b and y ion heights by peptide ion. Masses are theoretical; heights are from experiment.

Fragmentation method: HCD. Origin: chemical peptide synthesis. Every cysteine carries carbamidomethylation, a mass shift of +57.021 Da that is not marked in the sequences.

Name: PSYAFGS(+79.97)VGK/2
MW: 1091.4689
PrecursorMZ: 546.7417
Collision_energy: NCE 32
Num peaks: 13
147.113 24 y1
185.092 100 b2
204.134 28 y2
303.203 16 y3
348.155 38 b3
419.193 30 b4
470.201 2 y4
527.223 6 y5
566.261 6 b5
674.291 15 y6
745.328 19 y7
908.391 19 y8
995.423 22 y9

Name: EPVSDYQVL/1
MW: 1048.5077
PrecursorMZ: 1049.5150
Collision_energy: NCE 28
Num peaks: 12
132.102 6 y1
227.103 6 b2
326.171 11 b3
359.229 13 y3
413.203 9 b4
522.292 8 y4
528.230 30 b5
691.293 64 b6
724.351 4 y6
819.352 100 b7
918.420 85 b8
920.472 6 y8

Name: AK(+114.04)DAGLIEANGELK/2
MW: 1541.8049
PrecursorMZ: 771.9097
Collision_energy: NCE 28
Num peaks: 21
147.113 10 y1
260.197 11 y2
314.182 27 b2
429.209 27 b3
446.261 10 y4
500.246 12 b4
557.268 5 b5
560.304 12 y5
631.341 24 y6
670.352 19 b6
736.391 16 y13(2+)
760.384 44 y7
783.436 14 b7
873.468 47 y8
912.479 7 b8
983.516 5 b9
986.552 20 y9
1043.573 62 y10
1114.610 45 y11
1229.637 100 y12
1283.623 5 b12

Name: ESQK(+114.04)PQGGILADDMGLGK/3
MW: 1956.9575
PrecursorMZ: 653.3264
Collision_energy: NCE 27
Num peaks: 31
147.113 3 y1
204.134 10 y2
217.082 3 b2
317.218 2 y3
345.140 2 b3
374.240 10 y4
403.689 1 y8(2+)
460.231 13 y9(2+)
463.720 4 b8(2+)
505.280 14 y5
516.773 2 y10(2+)
520.262 7 b9(2+)
545.284 1 y11(2+)
576.804 2 b10(2+)
587.278 10 b4
612.323 2 b11(2+)
620.307 14 y6
637.824 3 y13(2+)
686.350 33 y14(2+)
735.334 52 y7
806.371 100 y8
812.390 3 b6
871.449 3 y16(2+)
914.965 2 y17(2+)
919.455 70 y9
926.433 12 b8
1032.539 6 y10
1039.517 11 b9
1089.561 5 y11
1146.582 12 y12
1371.694 3 y14